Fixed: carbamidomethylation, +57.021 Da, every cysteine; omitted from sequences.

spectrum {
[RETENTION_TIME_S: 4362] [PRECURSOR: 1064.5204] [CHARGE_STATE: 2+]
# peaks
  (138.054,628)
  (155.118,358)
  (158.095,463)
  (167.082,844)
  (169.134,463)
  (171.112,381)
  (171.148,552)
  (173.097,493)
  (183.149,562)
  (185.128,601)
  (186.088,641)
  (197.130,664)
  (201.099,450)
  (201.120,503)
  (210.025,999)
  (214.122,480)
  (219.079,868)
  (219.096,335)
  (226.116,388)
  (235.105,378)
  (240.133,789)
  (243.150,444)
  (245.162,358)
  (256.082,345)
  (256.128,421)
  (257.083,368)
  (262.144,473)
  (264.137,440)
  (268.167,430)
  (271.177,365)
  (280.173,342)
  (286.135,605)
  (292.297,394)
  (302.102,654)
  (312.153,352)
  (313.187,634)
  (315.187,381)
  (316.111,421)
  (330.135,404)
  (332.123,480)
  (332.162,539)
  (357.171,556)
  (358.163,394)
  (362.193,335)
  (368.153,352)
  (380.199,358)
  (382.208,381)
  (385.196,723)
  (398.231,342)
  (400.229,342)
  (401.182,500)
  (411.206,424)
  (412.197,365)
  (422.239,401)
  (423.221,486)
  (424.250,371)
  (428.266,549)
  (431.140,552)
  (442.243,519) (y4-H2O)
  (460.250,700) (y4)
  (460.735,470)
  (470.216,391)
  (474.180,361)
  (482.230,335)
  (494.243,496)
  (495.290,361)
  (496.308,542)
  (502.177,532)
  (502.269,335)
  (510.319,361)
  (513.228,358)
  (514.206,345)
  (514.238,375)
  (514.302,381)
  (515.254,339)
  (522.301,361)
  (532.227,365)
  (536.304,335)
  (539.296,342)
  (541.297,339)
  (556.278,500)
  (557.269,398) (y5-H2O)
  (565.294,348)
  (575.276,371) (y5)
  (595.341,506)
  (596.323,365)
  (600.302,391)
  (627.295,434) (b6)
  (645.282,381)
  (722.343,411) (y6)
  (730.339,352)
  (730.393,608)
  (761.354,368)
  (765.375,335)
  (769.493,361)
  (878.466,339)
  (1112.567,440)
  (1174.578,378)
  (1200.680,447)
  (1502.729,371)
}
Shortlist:
1) VDDPSLPSPWQALFDPTSR, probability 90%
Modified residues: none
Chemical formula: C96H142N24O31
Theoretical neutral mass: 2127.0273 Da
Precursor error: -0.5 ppm
Explained intensity: 6%
Bonds covered: 4 of 18
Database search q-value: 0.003
From protein: RNA helicase (CHLRE_01g021600v5, A0A2K3E652)
Organism: Chlamydomonas reinhardtii
Neutral mass: 2127.026 Da
Residues the ladder does not order: V1-L6, P7-L13, P16-R19

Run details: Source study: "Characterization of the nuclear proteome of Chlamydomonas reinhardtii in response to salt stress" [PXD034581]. Species: Chlamydomonas reinhardtii. Conditions of this sample: strain: CC-503 cw92 mt+; material: cells; extract: nuclear proteins; medium: TAP medium; time: 24 h. Digest: trypsin. Measurements were performed with maXis as the instrument.